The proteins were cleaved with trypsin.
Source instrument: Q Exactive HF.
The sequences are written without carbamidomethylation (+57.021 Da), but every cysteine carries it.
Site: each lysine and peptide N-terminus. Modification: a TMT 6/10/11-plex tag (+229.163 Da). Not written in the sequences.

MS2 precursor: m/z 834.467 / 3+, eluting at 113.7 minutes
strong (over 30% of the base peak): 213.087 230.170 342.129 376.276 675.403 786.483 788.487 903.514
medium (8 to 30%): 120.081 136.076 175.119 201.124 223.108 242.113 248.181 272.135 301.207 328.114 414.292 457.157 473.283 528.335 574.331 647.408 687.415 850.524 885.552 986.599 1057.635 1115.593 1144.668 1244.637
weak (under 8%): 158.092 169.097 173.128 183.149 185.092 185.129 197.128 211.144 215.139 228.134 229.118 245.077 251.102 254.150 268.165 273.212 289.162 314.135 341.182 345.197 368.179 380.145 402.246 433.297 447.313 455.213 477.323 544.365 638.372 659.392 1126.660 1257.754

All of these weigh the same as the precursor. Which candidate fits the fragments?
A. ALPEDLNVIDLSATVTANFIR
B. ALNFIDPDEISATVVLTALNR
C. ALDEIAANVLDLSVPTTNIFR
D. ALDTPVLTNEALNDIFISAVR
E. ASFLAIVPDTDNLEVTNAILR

The answer is B.

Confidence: 0.99
Peak annotations: y1 (175.119) | y2 (289.162) | y3 (402.246) | y4 (473.283) | y5 (574.331) | y6 (687.415) | y7 (786.483) | y8 (885.552) | y9 (986.599) | y10 (1057.635) | y11 (1144.668) | y12 (1257.754) | b1 (301.207) | b2 (414.292) | b3 (528.335) | b4 (675.403) | b5 (788.487) | b6 (903.514) | b8 (1115.593) | b9 (1244.637) | y1-NH3 (158.092) | y2-NH3 (272.135) | y11-H2O (1126.660) | a1 (273.212) | a4 (647.408) | internal IS-CO (173.128) | internal DP-CO (185.092) | internal AL (185.129) | internal LT-H2O (197.128) | internal IS (201.124) | internal DP (213.087) | internal LT (215.139) | internal LN (228.134) | internal ID (229.118) | internal DE (245.077) | internal DPD (328.114) | internal PDE (342.129) | internal PDEI (455.213) | internal DPDE (457.157) | Imm-F (120.081) | tag ion (230.170)